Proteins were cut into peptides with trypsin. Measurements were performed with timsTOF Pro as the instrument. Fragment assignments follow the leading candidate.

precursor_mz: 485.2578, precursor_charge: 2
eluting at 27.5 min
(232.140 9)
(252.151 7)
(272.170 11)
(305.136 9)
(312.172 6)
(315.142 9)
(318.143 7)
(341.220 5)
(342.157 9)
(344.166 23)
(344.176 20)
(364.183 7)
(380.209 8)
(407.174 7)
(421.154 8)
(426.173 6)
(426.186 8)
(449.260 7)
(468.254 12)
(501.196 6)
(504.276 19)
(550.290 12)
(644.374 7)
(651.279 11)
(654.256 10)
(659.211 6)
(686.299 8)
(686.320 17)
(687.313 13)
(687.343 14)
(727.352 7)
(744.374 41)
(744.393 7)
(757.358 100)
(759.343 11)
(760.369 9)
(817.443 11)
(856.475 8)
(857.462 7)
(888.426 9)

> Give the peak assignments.
y2 312.172 | y5 686.320 | y6 757.358 | b4 341.220 | y3-NH3 426.186

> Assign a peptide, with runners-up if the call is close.
VLAGWMHR
Reliability: confident, 98%

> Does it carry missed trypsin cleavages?
Zero.